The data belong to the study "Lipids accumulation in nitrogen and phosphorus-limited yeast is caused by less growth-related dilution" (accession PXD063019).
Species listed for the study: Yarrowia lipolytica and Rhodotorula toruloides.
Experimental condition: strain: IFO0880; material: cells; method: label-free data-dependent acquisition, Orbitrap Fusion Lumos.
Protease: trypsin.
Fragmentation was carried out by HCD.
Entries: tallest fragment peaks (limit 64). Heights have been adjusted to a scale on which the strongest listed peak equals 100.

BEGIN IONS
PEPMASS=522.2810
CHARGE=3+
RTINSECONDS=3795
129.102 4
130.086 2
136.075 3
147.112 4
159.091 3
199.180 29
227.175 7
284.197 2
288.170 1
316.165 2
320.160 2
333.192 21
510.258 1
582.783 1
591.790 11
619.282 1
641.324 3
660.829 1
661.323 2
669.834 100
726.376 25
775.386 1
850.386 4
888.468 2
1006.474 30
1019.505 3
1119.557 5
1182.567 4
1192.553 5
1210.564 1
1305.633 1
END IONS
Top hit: IIGVYMIRGNDWK (prob. 99%)
PTMs: none
Chemical formula: C72H113N19O18S
Theoretical neutral mass: 1563.8232 Da
Precursor mass error: -1.3 ppm
Bond coverage: 10 of 12
Neutral mass: 1563.821 Da
Order taken from the database: G9-D11
Matched peaks: y1 = 147.11; y2 = 333.19; y5 = 619.28; y6 = 775.39; y7 = 888.47; y8 = 1019.51; y8^2+ = 510.26; y9 = 1182.57; y9^2+ = 591.79; y10^2+ = 641.32; y11^2+ = 669.83; y12^2+ = 726.38; b2 = 227.18; b3 = 284.20; y1-18 = 129.10; y1-17 = 130.09; y2-17 = 316.17; y9-18^2+ = 582.78; y11-18^2+ = 660.83; y11-17^2+ = 661.32; a2 = 199.18; int GVY = 320.16; imm. Y = 136.08; imm. W = 159.09